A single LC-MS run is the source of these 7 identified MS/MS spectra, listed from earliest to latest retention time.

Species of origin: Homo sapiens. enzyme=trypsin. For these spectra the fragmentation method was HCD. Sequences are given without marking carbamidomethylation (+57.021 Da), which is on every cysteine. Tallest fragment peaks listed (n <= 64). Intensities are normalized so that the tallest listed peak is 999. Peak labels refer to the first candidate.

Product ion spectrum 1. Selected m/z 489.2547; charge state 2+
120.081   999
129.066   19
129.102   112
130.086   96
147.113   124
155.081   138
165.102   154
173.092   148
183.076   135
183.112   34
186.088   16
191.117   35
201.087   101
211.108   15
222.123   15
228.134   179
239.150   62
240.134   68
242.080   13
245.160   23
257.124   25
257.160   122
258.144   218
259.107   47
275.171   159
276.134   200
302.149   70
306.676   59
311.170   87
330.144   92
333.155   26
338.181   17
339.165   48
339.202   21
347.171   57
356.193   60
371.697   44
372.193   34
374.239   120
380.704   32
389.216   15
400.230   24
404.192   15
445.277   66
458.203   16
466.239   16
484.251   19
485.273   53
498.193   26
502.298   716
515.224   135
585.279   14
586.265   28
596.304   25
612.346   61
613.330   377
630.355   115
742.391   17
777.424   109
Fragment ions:
120.081	imm(F)
129.066	GA internal
129.102	y1-H2O+
130.086	y1-NH3+
147.113	y1+
173.092	a2+
183.076	b2-H2O+
186.088	QG internal
201.087	b2+
228.134	VQ internal
257.124	QGA internal
257.160	y2-H2O+
258.144	y2-NH3+
275.171	y2+
276.134	FQ internal
330.144	b3-H2O+
333.155	FQG internal
347.171	AFQ internal
356.193	QGAV internal
374.239	y3+
380.704	y7-NH3++
389.216	y7++
404.192	AFQG internal
445.277	y4+
458.203	b4-H2O+
485.273	y5-NH3+
502.298	y5+
515.224	b5-H2O+
586.265	b6-H2O+
613.330	y6-NH3+
630.355	y6+
777.424	y7+
Proposed peptide: Q(+0.98)AFQGAVQK (prob. 0.99)
Formula: C43H68N12O14; Error: -3.0 ppm

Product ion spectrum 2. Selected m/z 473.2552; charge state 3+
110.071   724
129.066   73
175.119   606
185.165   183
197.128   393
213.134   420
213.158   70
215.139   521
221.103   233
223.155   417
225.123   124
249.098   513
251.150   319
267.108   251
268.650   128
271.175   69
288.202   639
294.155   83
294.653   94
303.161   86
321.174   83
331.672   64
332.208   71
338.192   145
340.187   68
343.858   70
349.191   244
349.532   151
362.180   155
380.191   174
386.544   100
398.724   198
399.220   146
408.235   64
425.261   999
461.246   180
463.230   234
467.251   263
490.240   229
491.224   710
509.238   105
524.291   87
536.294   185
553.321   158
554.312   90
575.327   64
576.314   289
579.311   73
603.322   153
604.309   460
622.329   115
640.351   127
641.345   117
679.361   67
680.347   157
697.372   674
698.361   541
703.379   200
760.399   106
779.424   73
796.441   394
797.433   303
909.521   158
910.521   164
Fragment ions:
110.071	imm(H)
175.119	y1+
185.165	IV-CO internal
213.134	y3++
213.158	IV internal
215.139	a2+
223.155	HI-CO internal
225.123	b2-H2O+
251.150	HI internal
267.108	Q(+0.98)H internal
268.650	y4-NH3++
271.175	y2-NH3+
288.202	y2+
340.187	y6-H2O++
349.191	y6++
349.532	y9+++
380.191	LQ(+0.98)H internal
398.724	y7++
408.235	y3-NH3+
425.261	y3+
467.251	p-H2O+++
491.224	b4-H2O+
509.238	b4+
536.294	y4-NH3+
553.321	y4+
579.311	y10-H2O++
604.309	b5-H2O+
640.351	y5+
679.361	y6-H2O+
680.347	y6-NH3+
697.372	y6+
703.379	b6-H2O+
760.399	b7-H2O+
796.441	y7+
909.521	y8+
910.521	y8+ isotope
Proposed peptide: ELQ(+0.98)HIVGSQHIR (prob. 0.98)
Formula: C61H100N20O19; Error: -2.5 ppm

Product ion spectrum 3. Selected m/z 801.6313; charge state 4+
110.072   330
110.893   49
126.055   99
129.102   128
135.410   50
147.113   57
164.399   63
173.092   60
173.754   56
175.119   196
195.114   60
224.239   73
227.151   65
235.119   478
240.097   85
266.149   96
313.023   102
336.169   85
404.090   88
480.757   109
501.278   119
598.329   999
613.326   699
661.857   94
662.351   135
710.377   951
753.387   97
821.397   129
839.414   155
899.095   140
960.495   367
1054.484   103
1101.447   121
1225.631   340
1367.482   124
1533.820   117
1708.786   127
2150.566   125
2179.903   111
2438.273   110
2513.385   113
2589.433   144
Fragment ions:
110.072	imm(H)
175.119	y1+
195.114	PP internal
235.119	PH internal
266.149	APP internal
480.757	y9++
501.278	y5+
598.329	y6+
613.326	y12++
661.857	y13++
710.377	y14++
753.387	y22+++
960.495	y9+
1225.631	y12+
Proposed peptide: GSEEM(+15.99)GGGPGAPHEGPLHAPPPPAPHQPPAASR (prob. 0.90)
Formula: C138H207N43O44S; Error: -1.3 ppm

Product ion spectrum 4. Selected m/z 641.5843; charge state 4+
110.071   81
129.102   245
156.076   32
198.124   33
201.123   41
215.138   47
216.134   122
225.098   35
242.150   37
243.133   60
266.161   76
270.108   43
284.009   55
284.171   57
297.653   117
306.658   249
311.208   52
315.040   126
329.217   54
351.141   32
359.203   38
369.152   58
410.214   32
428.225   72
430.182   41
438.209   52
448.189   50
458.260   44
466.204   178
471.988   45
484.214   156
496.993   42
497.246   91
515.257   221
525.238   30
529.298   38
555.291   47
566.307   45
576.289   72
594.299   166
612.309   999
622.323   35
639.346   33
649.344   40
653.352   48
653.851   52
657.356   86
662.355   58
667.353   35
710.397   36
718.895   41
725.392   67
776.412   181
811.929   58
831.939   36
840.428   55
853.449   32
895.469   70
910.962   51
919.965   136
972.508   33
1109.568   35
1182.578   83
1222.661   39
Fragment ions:
110.071	imm(H)
129.102	y1-H2O+
198.124	b2-H2O+
215.138	LT internal
216.134	b2+
225.098	SH internal
243.133	LE internal
266.161	y2-H2O+
284.171	y2+
297.653	y6-H2O++
306.658	y6++
311.208	b3-H2O+
329.217	b3+
369.152	SGSH internal
410.214	y4-H2O+
428.225	y4+
458.260	b4+
466.204	PSGSH internal
497.246	y5-H2O+
515.257	y5+
529.298	b5+
555.291	b10++
566.307	PFAHL internal
594.299	y6-H2O+
612.309	y6+
639.346	b6-H2O+
653.352	b12-H2O++
653.851	b12-H2O++ isotope
657.356	b6+
662.355	b12++
667.353	PFAHLT internal
718.895	b13++
725.392	y7+
776.412	b14++
811.929	b15++
840.428	y8+
853.449	b16-H2O++
910.962	b17-H2O++
919.965	b17++
972.508	b9+
1109.568	b10+
1222.661	b11+
Proposed peptide: SKLEAQPFAHLTIN(+0.98)ATDIPSGSHK (prob. 0.99)
Formula: C113H179N31O37; Error: +0.1 ppm

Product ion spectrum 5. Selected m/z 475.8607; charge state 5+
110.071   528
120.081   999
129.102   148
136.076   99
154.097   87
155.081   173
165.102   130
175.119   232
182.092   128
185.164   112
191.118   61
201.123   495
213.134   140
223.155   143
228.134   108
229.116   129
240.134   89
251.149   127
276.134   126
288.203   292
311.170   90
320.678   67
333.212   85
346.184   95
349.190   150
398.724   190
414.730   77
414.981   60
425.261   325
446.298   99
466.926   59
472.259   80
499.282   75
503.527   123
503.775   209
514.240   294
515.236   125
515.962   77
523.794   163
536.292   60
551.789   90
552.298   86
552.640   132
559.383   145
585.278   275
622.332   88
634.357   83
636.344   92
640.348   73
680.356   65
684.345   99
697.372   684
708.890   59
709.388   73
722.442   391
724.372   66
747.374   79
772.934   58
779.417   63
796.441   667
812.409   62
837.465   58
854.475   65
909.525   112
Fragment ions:
110.071	imm(H)
120.081	imm(F)
175.119	y1+
182.092	b2-H2O+
213.134	y3++
223.155	HI-CO internal
228.134	VQ internal
251.149	HI internal
276.134	FQ internal
288.203	y2+
320.678	y5++
349.190	y6++
398.724	y7++
425.261	y3+
472.259	p-NH3^5
514.240	b5-H2O+
523.794	y9++
536.292	y4-NH3+
585.278	b6-H2O+
640.348	y5+
684.345	b7-H2O+
697.372	y6+
708.890	y12++
709.388	y12++ isotope
724.372	b13-H2O++
772.934	y13++
779.417	y7-NH3+
796.441	y7+
812.409	b8-H2O+
909.525	y8+
Proposed peptide: QAFQGAVQKELQHIVGSQHIR picked at isotope +1 (prob. 0.90)
Formula: C104H168N34O30

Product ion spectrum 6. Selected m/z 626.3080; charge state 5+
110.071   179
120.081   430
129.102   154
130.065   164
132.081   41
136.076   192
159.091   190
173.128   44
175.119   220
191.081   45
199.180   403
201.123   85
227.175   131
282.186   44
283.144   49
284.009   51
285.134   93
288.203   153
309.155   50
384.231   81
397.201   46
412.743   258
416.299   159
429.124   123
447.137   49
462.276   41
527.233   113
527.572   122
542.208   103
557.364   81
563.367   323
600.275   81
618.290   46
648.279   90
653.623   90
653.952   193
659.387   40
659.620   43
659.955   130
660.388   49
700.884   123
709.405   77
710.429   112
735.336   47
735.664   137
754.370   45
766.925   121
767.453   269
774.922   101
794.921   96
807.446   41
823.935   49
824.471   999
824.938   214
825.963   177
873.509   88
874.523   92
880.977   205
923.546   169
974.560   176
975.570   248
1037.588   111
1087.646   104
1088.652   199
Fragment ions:
110.071	imm(H)
120.081	imm(F)
136.076	imm(Y)
159.091	imm(W)
173.128	SI-CO internal
175.119	y1+
201.123	SI internal
282.186	y4++
285.134	FH internal
288.203	y2+
384.231	y6++
412.743	y7++
416.299	y3+
462.276	y8++
527.572	b14+++
563.367	y4+
618.290	b6-H2O+
659.955	b17+++
700.884	y12++
710.429	y5+
735.664	b19+++
767.453	y6+
807.446	y7-NH3+
824.471	y7+
923.546	y8+
1037.588	y9+
Proposed peptide: (+42.01)-GGSTKYWSGNSEFHFYSINVGGFFKLR (prob. 0.90)
Formula: C147H203N37O40; Error: +1.5 ppm

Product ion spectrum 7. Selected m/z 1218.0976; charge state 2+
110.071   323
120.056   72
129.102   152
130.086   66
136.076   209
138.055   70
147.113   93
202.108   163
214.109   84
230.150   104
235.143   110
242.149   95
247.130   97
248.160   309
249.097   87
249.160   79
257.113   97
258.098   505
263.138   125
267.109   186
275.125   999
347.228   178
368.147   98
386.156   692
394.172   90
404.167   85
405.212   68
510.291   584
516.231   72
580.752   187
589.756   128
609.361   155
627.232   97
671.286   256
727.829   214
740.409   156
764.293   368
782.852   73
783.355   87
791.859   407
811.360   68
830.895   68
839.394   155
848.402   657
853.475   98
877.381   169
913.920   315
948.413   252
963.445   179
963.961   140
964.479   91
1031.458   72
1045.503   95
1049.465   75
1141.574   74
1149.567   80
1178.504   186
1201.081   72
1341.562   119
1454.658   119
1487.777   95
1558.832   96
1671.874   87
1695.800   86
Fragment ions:
110.071	imm(H)
129.102	y1-H2O+
130.086	y1-NH3+
136.076	imm(Y)
147.113	y1+
230.150	y2-H2O+
235.143	VY-CO internal
242.149	LQ internal
247.130	a2+
248.160	y2+
249.097	HE-H2O internal
257.113	b2-H2O+
263.138	VY internal
267.109	HE internal
275.125	b2+
347.228	y3+
386.156	b3-H2O+
404.167	b3+
405.212	YLQ internal
510.291	y4+
516.231	b10-H2O++
580.752	b11-H2O++
589.756	b11++
609.361	y5+
671.286	b12++
727.829	b13++
764.293	b7+
782.852	b14-H2O++
783.355	b14-H2O++ isotope
791.859	b14++
839.394	b15-H2O++
848.402	b15++
853.475	y7+
877.381	b8+
913.920	b16++
948.413	b9+
963.445	b17++
1031.458	b10-H2O+
1049.465	b10+
1149.567	y20++
1178.504	b11+
1341.562	b12+
1454.658	b13+
1487.777	y12+
1695.800	b15+
Proposed peptide: HHETSGDLATEYLQLMVYVTK (prob. 0.99)
Formula: C108H167N27O35S; Error: -1.3 ppm